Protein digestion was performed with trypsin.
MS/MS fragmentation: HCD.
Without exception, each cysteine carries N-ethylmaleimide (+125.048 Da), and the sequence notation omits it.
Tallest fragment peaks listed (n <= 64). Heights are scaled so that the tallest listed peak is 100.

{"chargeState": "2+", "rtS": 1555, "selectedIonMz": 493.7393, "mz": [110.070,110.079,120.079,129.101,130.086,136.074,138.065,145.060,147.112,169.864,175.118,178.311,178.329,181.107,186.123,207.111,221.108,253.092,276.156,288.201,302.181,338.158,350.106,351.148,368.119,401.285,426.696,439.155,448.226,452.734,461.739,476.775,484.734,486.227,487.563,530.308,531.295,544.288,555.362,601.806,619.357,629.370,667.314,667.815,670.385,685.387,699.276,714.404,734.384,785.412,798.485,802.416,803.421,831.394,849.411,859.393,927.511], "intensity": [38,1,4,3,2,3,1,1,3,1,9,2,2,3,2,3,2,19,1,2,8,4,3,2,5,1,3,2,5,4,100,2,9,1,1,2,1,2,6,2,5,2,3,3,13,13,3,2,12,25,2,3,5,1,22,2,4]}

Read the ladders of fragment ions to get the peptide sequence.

The neutral mass is 985.464 Da for the 2+ precursor at m/z 493.7393.

y series read C-terminus first; origin at water plus a proton (19.018):
y1 175.118: +156.100 = R
y2 288.201: +113.083 = L/I
y3 401.285: +113.084 = L/I
y5 619.357: +218.072 = a gap that fits A + M(+15.99), or M + S (order open)
y6 734.384: +115.027 = D
y7 849.411: +115.027 = D
From the last y ion to the whole peptide (MH+): 137.06 = H

b series, read from the N-terminus, beginning at a proton (1.007):
b2 253.092: +252.085 = a gap that fits D + H (order open)
b3 368.119: +115.027 = D
b4 439.155: +71.036 = A
b6 699.276: +260.121 = a gap that fits L/I + M(+15.99), or P + Y (order open)
The whole peptide (MH+ - H2O) lies 269.18 above the last b ion, matching a gap that fits L/I + R (order open)

Joining the ladders at b 439.155 and y 401.285: 147.04 = M(+15.99)

The peptide in the match is HDDAM[Oxidation]LLR, at 985.465 Da by calculation. The mass differences alone cannot distinguish L from I.

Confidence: confident
Marked peaks: immonium H 110.070, y1 175.118, b2 253.092, y2 288.201, b3-18 350.106, b3 368.119, y3 401.285, b4 439.155, parent-64^2 461.739, parent-18^2 484.734, y4-18 530.308, y4-17 531.295, y5-64 555.362, y5 619.357, y6-64 670.385, b6 699.276, y6 734.384, y7-64 785.412, y7-18 831.394, y7 849.411